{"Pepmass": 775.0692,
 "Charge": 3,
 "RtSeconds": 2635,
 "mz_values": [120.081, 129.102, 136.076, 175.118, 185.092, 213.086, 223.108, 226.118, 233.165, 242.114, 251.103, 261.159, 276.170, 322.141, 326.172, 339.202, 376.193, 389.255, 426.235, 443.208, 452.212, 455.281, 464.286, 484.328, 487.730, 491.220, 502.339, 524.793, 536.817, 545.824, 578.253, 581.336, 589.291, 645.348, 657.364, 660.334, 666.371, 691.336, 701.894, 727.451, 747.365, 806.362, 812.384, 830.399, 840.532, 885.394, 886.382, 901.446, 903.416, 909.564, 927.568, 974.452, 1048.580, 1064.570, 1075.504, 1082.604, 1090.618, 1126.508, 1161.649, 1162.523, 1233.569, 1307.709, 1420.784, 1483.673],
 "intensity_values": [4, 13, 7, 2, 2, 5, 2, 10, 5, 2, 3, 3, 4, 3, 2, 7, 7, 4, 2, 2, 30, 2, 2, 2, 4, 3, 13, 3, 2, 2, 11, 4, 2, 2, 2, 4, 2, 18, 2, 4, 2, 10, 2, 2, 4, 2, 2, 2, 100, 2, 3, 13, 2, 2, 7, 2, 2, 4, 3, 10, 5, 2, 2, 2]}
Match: LFKIPQISYASTAPDLSDNSR [99%]
PTMs: none
Calculated monoisotopic mass: 2322.1856 Da
Mass error: +0.1 ppm
Residues whose order the peaks leave open: L1-F2, P5-Q6, N19-S20
What each peak is: 175.118 y1, 376.193 y3, 491.220 y4, 578.253 y5, 691.336 y6, 806.362 y7, 903.416 y8, 452.212 y8++, 974.452 y9, 487.730 y9++, 1075.504 y10, 1162.523 y11, 1233.569 y12, 1483.673 y14, 261.159 b2, 389.255 b3, 502.339 b4, 727.451 b6, 840.532 b7, 927.568 b8, 464.286 b8++, 1090.618 b9, 581.336 b10++, 1420.784 b13, 886.382 y8-NH3, 443.208 y8-H2O++, 484.328 b4-H2O, 455.281 b8-H2O++, 536.817 b9-H2O++, 666.371 b12-H2O++, 701.894 b13-H2O++, 233.165 a2, 185.092 int(PD-CO), 213.086 int(PD), 223.108 int(SY-CO), 226.118 int(PQ), 251.103 int(SY), 276.170 int(FK), 322.141 int(SYA), 326.172 int(PDL), 339.202 int(IPQ), 426.235 int(PQIS), 660.334 int(PQISYA), 120.081 imm. F, 136.076 imm. Y

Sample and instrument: Sample conditions: run type: standard. MS2 fragmentation method: HCD. The peptides are synthetic standards.